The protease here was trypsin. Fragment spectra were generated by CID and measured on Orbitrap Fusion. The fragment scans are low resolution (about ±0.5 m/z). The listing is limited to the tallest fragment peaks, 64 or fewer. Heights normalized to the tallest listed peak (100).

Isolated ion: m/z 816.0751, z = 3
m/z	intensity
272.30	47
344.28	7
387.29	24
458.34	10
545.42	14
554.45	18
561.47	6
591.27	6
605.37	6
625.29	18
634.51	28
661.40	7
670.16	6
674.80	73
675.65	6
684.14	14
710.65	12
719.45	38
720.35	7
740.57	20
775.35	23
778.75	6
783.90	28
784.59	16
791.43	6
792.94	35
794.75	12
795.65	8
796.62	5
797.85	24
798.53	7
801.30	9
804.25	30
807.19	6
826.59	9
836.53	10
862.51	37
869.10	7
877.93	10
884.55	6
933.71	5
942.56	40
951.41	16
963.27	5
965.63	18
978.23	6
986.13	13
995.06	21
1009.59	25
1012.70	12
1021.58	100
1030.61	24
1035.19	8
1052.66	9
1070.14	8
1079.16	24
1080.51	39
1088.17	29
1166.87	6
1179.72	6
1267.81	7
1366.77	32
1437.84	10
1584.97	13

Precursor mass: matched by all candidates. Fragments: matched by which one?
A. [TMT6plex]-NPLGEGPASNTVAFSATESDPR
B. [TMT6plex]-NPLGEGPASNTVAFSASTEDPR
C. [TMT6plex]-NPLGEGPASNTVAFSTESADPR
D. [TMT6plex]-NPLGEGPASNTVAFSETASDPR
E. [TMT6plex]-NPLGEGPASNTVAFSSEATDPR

C. b and y ion matches: 18 for A, 18 for B, 21 for C, 19 for D and 18 for E.

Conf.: 99%
Peak annotations:
272.30,y2
387.29,y3
458.34,y4
545.42,y5
775.35,y7
862.51,y8
1009.59,y9
1080.51,y10
1179.72,y11
344.28,b1
554.45,b3
740.57,b5
965.63,b8
1052.66,b9
1166.87,b10
1267.81,b11
634.51,b11++
1366.77,b12
684.14,b12++
1437.84,b13
719.45,b13++
1584.97,b14
792.94,b14++
836.53,b15++
951.41,b17++
1030.61,b19++
1088.17,b20++
674.80,b12-H2O++
710.65,b13-H2O++
942.56,b17-H2O++
986.13,b18-H2O++
1021.58,b19-H2O++
1079.16,b20-H2O++